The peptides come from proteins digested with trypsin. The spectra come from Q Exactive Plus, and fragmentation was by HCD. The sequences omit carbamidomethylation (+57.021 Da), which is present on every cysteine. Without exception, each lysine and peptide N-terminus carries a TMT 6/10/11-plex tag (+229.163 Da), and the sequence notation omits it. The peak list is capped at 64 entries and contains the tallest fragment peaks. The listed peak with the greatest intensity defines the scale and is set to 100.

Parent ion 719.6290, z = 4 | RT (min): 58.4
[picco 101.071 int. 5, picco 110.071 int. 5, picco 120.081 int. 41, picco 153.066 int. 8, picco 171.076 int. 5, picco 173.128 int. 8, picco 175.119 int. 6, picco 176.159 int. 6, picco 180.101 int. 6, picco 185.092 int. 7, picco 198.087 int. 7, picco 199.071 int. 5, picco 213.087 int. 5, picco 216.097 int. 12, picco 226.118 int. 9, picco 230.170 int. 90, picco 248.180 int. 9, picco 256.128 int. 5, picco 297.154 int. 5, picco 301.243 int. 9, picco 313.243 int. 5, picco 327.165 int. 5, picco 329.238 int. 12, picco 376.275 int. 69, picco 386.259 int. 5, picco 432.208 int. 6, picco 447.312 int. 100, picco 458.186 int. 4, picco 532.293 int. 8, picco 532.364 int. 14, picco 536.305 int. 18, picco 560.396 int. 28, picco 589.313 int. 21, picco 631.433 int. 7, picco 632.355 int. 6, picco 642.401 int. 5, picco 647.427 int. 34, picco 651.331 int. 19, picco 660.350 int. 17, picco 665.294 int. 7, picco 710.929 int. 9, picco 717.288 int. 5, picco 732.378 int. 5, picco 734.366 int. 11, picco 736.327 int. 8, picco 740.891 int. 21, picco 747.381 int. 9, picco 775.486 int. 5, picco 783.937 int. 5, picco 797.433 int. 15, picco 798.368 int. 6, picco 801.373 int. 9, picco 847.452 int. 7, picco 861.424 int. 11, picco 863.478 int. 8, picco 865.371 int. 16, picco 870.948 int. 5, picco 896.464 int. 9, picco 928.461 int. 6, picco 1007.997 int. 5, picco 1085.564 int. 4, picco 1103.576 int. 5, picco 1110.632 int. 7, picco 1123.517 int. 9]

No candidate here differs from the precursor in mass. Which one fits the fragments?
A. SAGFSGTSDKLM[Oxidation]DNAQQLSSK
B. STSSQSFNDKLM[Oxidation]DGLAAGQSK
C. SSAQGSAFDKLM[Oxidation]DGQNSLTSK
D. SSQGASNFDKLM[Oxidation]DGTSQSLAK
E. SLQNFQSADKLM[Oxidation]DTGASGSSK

Best fit: D
Matched b and y ion counts: 1 for A, 1 for B, 4 for C, 15 for D and 1 for E.

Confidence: near certain
Annotation: 447.312 (y2); 230.170 (intact tag); 376.275 (y1); 120.081 (imm. F); 647.427 (y4); 560.396 (y3); 740.891 (b10++); 589.313 (b4); 660.350 (b5); 797.433 (b11++); 216.097 (internal-SQ); 861.424 (b7); 747.381 (b6); 1123.517 (b9); 532.293 (b3); 198.087 (internal-SQ-H2O); 928.461 (b13++); 632.355 (a5); 870.948 (b12++); 101.071 (imm. Q); 775.486 (y5); 732.378 (b10-NH3++)